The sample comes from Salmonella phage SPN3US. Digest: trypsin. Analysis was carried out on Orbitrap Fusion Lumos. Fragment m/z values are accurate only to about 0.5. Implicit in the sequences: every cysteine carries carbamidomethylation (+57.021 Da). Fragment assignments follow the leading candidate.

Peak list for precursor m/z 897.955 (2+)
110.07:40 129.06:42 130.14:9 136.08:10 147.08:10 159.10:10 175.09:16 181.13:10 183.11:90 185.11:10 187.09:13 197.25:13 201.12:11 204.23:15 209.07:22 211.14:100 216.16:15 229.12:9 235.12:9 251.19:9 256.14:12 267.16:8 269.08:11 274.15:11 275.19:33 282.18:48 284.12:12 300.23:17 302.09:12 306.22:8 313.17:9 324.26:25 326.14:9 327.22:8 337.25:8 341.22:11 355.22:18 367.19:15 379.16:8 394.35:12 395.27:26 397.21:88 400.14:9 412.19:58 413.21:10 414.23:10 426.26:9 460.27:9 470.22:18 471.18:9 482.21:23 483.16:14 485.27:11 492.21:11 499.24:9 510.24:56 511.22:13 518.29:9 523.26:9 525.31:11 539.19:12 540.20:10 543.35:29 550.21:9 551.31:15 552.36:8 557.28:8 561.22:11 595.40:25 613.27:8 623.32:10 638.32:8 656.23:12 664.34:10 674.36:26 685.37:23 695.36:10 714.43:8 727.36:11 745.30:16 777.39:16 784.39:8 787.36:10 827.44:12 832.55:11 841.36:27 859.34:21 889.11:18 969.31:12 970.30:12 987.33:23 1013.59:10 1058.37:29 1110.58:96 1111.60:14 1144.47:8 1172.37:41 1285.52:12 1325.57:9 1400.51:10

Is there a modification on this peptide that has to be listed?
Modifications to report: none.

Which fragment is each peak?
110.07: imm. H
129.06: y_1-H2O
147.08: y_1
183.11: a_2
187.09: y_2-NH3
204.23: y_2
211.14: b_2
275.19: y_3
306.22: b_3-H2O
324.26: b_3
367.19: a_4
395.27: b_4
412.19: y_4
413.21: y_4 13C
482.21: a_5
492.21: b_5-H2O
510.24: b_5
511.22: b_5 13C
543.35: y_5
595.40: a_6
623.32: b_6
674.36: y_6
727.36: y_7-H2O
745.30: y_7
841.36: y_16++ or y_8-H2O
859.34: y_8
889.11: precursor-H2O++
987.33: y_9
1058.37: y_10
1172.37: y_11
1285.52: y_12
1400.51: y_13

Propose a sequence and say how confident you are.
LPLADINAQNAMMHAGK
Probability: 0.99
Close rivals: none